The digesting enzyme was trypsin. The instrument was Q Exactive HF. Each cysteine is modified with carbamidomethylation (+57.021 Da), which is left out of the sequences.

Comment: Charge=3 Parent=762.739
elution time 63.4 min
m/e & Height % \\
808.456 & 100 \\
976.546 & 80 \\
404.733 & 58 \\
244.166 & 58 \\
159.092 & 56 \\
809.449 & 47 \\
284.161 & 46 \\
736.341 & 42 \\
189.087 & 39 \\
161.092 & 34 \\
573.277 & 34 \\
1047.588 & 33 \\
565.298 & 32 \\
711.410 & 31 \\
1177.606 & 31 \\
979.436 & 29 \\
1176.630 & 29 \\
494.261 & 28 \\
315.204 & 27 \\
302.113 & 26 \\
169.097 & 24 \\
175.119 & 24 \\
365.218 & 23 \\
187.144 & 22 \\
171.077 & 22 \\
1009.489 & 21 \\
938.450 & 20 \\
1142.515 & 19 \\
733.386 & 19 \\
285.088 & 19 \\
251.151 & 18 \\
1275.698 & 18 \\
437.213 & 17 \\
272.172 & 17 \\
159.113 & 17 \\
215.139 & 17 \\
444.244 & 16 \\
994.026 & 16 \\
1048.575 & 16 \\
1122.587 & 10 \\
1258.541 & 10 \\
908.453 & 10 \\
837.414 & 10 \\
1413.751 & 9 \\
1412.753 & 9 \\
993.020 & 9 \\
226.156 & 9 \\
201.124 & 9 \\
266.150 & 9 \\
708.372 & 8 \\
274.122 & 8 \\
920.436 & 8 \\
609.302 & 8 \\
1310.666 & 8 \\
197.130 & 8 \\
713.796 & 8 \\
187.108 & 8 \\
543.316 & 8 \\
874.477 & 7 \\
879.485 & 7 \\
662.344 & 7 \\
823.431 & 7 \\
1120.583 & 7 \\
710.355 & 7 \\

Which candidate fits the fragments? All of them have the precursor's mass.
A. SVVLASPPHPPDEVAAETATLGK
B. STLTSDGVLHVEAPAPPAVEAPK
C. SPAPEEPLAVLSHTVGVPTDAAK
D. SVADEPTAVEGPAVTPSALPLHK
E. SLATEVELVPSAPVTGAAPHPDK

The answer is B. How many b and y ions does each candidate match? 2 for A, 16 for B, 0 for C, 1 for D and 1 for E.

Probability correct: 0.99
What each peak is: 161.09 (a2); 169.10 (int AP); 171.08 (b2-H2O); 187.14 (int TL-CO); 189.09 (b2); 197.13 (int TL-H2O); 215.14 (int TL); 226.16 (y2-H2O); 244.17 (y2); 251.15 (int LH); 266.15 (int PAP); 284.16 (b3-H2O); 315.20 (y3); 365.22 (int PPAV); 404.73 (y8 2+); 437.21 (int HVEA); 444.24 (y4); 494.26 (int PPAVE); 543.32 (y5); 565.30 (int PPAVEA); 711.41 (y7); 808.46 (y8); 879.49 (y9); 976.55 (y10); 993.02 (y20 2+); 1047.59 (y11); 1176.63 (y12); 1275.70 (y13); 1310.67 (b13); 1412.75 (y14); 1413.75 (y14 M+1)